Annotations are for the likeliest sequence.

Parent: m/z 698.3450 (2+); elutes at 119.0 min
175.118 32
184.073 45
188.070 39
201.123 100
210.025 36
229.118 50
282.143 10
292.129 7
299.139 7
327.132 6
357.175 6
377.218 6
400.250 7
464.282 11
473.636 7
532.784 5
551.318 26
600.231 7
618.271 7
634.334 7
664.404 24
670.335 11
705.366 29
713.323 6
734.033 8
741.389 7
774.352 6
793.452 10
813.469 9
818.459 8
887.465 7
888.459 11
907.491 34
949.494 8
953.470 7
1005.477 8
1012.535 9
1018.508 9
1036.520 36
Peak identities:
a(2) 201.123
b(2) 229.118
y(9) 1036.520
y(8) 907.491
y(5) 551.318
y(6) 664.404
y(4) 464.282
y(7) 793.452
y(9)-H2O 1018.508
int SGF 292.129
int NEL 357.175
Putative IDs:
1. DLMENELSGFLK: 99%
Mods: none; Elemental formula: C61H98N14O21S; Monoisotopic mass: 1394.6752 Da; Mass error: +0.2 ppm; Intensity explained: 47%; From protein: Protein S100 (S10A1, B5XDT7); Protein positions: 36-47; Species: Salmo salar

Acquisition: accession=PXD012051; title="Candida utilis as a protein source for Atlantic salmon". Sample organism: Salmo salar. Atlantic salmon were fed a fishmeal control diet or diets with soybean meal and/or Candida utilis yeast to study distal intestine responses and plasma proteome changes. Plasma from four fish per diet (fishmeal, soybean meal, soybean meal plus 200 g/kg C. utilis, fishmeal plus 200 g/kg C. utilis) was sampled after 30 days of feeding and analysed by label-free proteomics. Sample details: material: blood plasma. Cleavage enzyme: trypsin. MS/MS acquired on Q Exactive.